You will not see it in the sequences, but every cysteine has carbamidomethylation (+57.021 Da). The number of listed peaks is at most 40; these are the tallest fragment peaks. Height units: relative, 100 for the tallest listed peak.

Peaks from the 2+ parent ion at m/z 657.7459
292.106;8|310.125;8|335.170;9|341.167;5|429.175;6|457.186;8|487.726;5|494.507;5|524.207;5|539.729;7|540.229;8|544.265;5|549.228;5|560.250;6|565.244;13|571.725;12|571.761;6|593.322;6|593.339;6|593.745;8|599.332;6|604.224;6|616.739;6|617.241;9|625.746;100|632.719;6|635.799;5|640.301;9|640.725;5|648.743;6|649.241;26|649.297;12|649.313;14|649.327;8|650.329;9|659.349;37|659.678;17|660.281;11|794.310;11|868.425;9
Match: GDHFM(ox)M(ox)NDGMK
Match confidence: 70%
Lower-ranked matches: GDHFM(ox)MNDGM(ox)K - 15%; other - 15%
The doubt is over which residue is modified.
Neutral mass: 1313.477 Da
Assignments, assuming the first:
292.106  b3-H2O
335.170  y3
457.186  b4
539.729  y9-CH4SO(2+)
540.229  y9-CH4SO(2+) isotope
571.725  y9(2+)
604.224  b5
625.746  p-CH4SO(2+)
648.743  p-H2O(2+)
649.241  p-NH3(2+)

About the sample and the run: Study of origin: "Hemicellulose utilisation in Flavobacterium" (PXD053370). Source species: Flavobacterium sp. F52. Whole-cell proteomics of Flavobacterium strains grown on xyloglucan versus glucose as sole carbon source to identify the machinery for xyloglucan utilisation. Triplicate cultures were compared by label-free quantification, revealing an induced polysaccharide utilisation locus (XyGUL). Conditions of this sample: material: whole cells; medium: minimal A medium with glucose. Proteolysis was carried out with trypsin. Recorded on Orbitrap Fusion.